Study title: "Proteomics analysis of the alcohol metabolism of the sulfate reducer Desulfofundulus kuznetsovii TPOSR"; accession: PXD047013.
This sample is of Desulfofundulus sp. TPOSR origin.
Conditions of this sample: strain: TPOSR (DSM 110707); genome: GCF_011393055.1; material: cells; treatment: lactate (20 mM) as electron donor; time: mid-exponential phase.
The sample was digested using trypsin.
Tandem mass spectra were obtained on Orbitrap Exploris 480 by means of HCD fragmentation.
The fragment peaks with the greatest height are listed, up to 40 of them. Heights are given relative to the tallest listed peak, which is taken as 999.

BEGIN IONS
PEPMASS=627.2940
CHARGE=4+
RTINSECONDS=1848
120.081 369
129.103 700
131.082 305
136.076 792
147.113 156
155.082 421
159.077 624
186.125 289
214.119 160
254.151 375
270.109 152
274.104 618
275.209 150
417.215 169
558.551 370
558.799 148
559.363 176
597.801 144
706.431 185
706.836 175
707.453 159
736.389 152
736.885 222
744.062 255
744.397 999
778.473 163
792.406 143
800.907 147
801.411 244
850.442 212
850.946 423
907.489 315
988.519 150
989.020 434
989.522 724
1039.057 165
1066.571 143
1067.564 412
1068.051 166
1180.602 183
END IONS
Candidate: NVMVAAEDYTSMAGTFGEYHGKK
Certainty: 0.60
Also possible: something unlisted 0.40
Precursor neutral mass: 2505.147 Da
Matched peaks: 147.113: y(1) | 275.209: y(2) | 597.801: y(11)^2+ | 706.836: y(13)^2+ | 214.119: b(2) | 129.103: y(1)-H2O | 186.125: a(2) | 120.081: immonium F | 136.076: immonium Y